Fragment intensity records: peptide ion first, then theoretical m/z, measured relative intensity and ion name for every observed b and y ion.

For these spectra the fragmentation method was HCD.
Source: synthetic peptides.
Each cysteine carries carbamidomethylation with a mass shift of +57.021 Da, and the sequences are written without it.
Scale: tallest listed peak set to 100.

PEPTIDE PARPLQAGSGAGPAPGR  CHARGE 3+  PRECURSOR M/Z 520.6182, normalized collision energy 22
165.100 (6) (y3++)
175.119 (7) (y1+)
249.145 (51) (y5++)
277.656 (43) (y6++)
313.174 (8) (y7++)
325.198 (8) (b3+)
329.193 (21) (y3+)
332.200 (22) (b6++)
341.685 (13) (y8++)
367.719 (15) (b7++)
385.201 (15) (y9++)
396.230 (23) (b8++)
439.746 (34) (b9++)
449.230 (9) (y11++)
468.257 (57) (b10++)
497.283 (97) (y5+)
503.775 (86) (b11++)
532.286 (80) (b12++)
554.305 (100) (y6+)
616.331 (16) (b14++)
625.342 (30) (y7+)
663.394 (12) (b6+)
682.363 (28) (y8+)
769.395 (13) (y9+)
791.452 (11) (b8+)
826.417 (10) (y10+)
878.484 (9) (b9+)
935.506 (8) (b10+)
1006.543 (11) (b11+)
1063.564 (13) (b12+)

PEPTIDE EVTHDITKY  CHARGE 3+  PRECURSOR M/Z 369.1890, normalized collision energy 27
182.081 (24) (y1+)
206.116 (1) (y3++)
229.118 (2) (b2+)
262.658 (1) (y4++)
310.176 (14) (y2+)
320.171 (1) (y5++)
330.166 (2) (b3+)
348.172 (1) (b6++)
388.701 (36) (y6++)
411.224 (23) (y3+)
439.224 (100) (y7++)
462.743 (3) (b8++)
467.225 (10) (b4+)
488.759 (6) (y8++)
524.308 (3) (y4+)
639.335 (13) (y5+)
695.336 (1) (b6+)
776.394 (1) (y6+)
877.441 (1) (y7+)

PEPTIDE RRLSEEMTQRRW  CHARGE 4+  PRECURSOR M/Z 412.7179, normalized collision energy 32
157.108 (11) (b2++)
205.097 (5) (y1+)
321.688 (25) (b5++)
361.198 (8) (y2+)
373.706 (9) (y5++)
386.209 (100) (b6++)
429.891 (5) (b10+++)
439.227 (34) (y6++)
451.729 (21) (b7++)
481.925 (6) (b11+++)
502.253 (9) (b8++)
503.748 (41) (y7++)
568.269 (26) (y8++)
611.785 (22) (y9++)
668.327 (16) (y10++)